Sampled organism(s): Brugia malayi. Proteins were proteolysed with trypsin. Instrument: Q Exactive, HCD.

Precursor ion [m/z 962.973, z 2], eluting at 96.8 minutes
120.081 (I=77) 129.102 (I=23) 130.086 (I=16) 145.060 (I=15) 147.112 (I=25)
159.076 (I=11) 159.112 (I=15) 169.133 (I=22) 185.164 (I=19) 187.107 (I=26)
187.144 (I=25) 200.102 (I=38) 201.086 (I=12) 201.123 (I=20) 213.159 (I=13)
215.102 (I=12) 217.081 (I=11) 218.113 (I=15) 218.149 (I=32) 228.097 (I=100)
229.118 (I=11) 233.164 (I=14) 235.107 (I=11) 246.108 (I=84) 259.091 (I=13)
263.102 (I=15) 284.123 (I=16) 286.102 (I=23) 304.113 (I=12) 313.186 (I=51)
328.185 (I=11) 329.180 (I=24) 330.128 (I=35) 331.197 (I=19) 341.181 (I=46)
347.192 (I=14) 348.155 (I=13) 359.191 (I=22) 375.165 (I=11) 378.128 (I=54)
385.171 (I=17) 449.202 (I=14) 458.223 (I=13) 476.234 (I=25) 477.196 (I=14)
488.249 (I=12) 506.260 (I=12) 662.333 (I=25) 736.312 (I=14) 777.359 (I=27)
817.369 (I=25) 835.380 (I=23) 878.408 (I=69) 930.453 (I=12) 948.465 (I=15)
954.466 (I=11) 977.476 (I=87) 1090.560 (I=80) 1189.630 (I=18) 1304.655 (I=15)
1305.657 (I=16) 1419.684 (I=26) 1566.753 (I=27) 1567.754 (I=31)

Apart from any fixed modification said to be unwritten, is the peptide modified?
Modifications to report: none.

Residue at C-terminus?
Lysine, symbol K.

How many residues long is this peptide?
It has 18 residues.

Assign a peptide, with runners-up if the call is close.
SGTIFDDVIVTDSVEEAK
Certainty: very high

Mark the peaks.
120.081 imm(F), 129.102 y1-18, 130.086 y1-17, 145.060 b2, 147.112 y1, 159.076 internal GT, 159.112 internal SV-28, 185.164 internal VI-28, 187.107 internal SV, 201.086 internal EA, 201.123 y2-17, 213.159 internal VI, 215.102 internal DV, 217.081 internal TD, 218.113 a3, 218.149 y2, 228.097 b3-18, 229.118 internal VE, 235.107 internal FD-28, 246.108 b3, 259.091 internal EE, 263.102 internal FD, 286.102 internal TDS-18, 304.113 internal TDS, 328.185 internal DVI, 329.180 y3-18, 330.128 internal DDV, 331.197 a4, 341.181 b4-18, 347.192 y3, 359.191 b4, 378.128 internal FDD, 458.223 y4-18, 476.234 y4, 477.196 internal FDDV, 488.249 b5-18, 506.260 b5, 662.333 y6, 736.312 b7, 777.359 y7, 817.369 b8-18, 835.380 b8, 878.408 y8, 930.453 b9-18, 948.465 b9, 954.466 precursor-17^2, 977.476 y9, 1090.560 y10, 1189.630 y11, 1304.655 y12, 1305.657 y12 iso1, 1419.684 y13, 1566.753 y14, 1567.754 y14 iso1